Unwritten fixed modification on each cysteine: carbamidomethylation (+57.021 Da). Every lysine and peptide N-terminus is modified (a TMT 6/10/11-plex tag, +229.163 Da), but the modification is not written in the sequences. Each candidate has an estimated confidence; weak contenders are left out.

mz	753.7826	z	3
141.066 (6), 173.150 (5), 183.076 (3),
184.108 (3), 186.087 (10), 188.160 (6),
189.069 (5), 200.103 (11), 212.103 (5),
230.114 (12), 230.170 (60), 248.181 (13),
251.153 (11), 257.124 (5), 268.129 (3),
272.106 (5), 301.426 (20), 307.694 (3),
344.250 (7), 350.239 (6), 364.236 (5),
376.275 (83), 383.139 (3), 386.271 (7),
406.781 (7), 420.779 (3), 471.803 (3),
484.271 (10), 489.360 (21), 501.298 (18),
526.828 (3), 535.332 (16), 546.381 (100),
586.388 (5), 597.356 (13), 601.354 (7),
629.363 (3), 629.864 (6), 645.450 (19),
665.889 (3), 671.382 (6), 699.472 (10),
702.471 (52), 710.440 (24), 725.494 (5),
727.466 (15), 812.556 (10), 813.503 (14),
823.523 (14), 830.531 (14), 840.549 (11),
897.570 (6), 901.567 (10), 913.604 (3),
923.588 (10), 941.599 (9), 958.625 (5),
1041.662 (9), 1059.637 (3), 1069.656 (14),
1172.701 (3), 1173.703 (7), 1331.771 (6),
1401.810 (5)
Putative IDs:
- RDILITQMGTAQGVGLK | 99%
Chemical formula: C93[13C]8H177N25[15N]2O28S
Calculated mass: 2258.3186 Da
Precursor error: +3.3 ppm
Matched intensity: 81%
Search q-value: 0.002
Source protein: Protein bassoon (Bsn, O88737)
Position in protein: 1819-1835
Species: Mus musculus
Neutral mass: 2258.326 Da
Labelled peaks: 376.275 = y1; 489.360 = y2; 546.381 = y3; 645.450 = y4; 702.471 = y5; 830.531 = y6; 901.567 = y7; 1059.637 = y9; 386.271 = b1; 501.298 = b2; 251.153 = b2^2; 307.694 = b3^2; 727.466 = b4; 364.236 = b4^2; 840.549 = b5; 420.779 = b5^2; 941.599 = b6; 1069.656 = b7; 535.332 = b7^2; 629.363 = b9^2; 813.503 = y6-17; 484.271 = b2-17; 597.356 = b3-17; 710.440 = b4-17; 823.523 = b5-17; 923.588 = b6-18; 586.388 = a3; 699.472 = a4; 812.556 = a5; 913.604 = a6; 1041.662 = a7; 186.087 = int(QG); 189.069 = int(MG); 200.103 = int(AQ); 212.103 = int(TQ-18); 230.114 = int(TQ); 257.124 = int(AQG); 230.170 = intact tag

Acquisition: In terms of species, the sample is from Mus musculus. Experimental condition: run type: fraction series; material: hippocampus; time: 12 months of age; extract: RIPA-insoluble fraction (8 M urea, 2% SDS); tmt mix: wild type and N40K transgenic; fraction: 25. The peptides come from proteins digested with trypsin. MS/MS on Q Exactive HF, fragmentation by HCD.